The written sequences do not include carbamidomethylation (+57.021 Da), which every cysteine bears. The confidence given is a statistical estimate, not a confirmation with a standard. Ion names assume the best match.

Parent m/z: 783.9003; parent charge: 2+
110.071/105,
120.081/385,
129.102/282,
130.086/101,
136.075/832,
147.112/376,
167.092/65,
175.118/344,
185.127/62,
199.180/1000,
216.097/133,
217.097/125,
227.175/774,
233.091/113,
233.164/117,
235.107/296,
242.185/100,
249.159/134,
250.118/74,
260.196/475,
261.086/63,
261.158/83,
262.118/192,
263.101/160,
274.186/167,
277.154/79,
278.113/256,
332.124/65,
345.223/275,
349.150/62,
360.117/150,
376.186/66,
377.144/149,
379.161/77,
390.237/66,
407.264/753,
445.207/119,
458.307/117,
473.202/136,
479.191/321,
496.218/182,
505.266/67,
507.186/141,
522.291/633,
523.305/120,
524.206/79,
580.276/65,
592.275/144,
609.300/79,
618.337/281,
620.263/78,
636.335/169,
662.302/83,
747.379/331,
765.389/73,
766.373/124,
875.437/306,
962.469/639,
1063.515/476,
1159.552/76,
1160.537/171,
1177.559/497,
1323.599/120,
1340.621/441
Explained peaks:
175.118: y1 +R
274.186: y2 +V
345.223: y3 +A
458.307: y4 +L
618.337: y5 +C
747.379: y6 +E
875.437: y7 +Q
962.469: y8 +S
1063.515: y9 +T
1177.559: y10 +N
1340.621: y11 +Y
227.175: b2 +IL
390.237: b3 +Y
1159.552: y10-H2O
1160.537: y10-NH3
580.276: y10-H2O 2+
1323.599: y11-NH3
662.302: y11-NH3 2+
199.180: a2
185.127: internal LA
216.097: internal NT
249.159: internal LY-CO
250.118: internal YN-CO
277.154: internal LY
278.113: internal YN
379.161: internal YNT
136.075: imm Y
Sequences that fit:
* ILYNTSQECLAVR - almost certain
Elemental formula: C67H111N19O22S
Mass error: -0.7 ppm
Share of listed intensity explained: 54%
Bonds covered: 11 of 12
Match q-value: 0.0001
Taxon: Homo sapiens
Measured neutral mass: 1565.786 Da
Residues the ladder does not order: none

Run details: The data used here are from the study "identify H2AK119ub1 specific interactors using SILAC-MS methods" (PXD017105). Taxonomy: Homo sapiens. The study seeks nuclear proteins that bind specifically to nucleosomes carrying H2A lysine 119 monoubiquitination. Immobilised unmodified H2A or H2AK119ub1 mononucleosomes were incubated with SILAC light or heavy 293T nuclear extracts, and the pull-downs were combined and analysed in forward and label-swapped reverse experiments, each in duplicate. Conditions of this sample: strain: HEK293T; material: nuclear extract pull-down; extract: mononucleosome pull-down, in-gel digest; bait: H2AK119ub1 mononucleosome and unmodified H2A mononucleosome mixed. Enzyme used for proteolysis: trypsin. How were the spectra acquired? On Q Exactive, using HCD.